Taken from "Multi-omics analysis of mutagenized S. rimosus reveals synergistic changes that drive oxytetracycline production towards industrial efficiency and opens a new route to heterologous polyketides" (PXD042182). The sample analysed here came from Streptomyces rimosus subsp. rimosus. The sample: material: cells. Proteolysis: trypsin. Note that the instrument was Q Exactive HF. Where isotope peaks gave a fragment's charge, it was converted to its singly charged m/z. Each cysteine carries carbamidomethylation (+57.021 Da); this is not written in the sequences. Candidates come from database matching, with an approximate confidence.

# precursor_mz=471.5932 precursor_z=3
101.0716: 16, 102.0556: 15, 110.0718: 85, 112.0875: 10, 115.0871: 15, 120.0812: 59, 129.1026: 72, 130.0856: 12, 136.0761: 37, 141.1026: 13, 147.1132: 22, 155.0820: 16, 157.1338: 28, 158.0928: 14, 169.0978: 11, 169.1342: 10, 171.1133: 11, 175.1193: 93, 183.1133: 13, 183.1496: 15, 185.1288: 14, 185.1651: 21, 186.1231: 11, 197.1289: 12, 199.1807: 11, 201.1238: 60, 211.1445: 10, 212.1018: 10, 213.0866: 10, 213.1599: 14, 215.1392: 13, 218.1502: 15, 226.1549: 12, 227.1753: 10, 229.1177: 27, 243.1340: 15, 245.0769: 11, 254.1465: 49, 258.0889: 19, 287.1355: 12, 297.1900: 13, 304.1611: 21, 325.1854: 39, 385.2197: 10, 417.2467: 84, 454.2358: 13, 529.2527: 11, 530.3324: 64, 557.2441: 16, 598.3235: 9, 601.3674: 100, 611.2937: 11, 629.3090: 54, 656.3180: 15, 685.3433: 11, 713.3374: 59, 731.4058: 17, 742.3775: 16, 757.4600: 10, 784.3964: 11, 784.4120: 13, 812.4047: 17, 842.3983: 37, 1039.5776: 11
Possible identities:
  FGSHGAVGVALLER (prob. 0.99)
Chemical formula: C63H101N19O18
Calculated mass: 1411.7572 Da
Precursor error: +0.4 ppm
Matched intensity: 51%
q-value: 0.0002
Protein match: Methoxymalonate biosynthesis protein (SRIMR7_12715, A0ABY3YZ74)
Position in protein: 252-265
Neutral mass: 1411.758 Da
Peak labels:
y5 601.3674
y1 175.1193
immonium H 110.0718
y3 417.2467
y4 530.3324
b8 713.3374
immonium F 120.0812
int. AL-CO 157.1338
y2 304.1611
b9 812.4047
b6 557.2441
int. LE 243.1340
immonium E 102.0556
b7 656.3180
int. AL 185.1288
y1-NH3 158.0928
int. LE-CO 215.1392
a9 784.4120
y2-NH3 287.1355
int. LL-CO 199.1807
a8 685.3433
a6 529.2527
int. AV 171.1133
int. LL 227.1753
y7 757.4600
immonium R-NH3 112.0875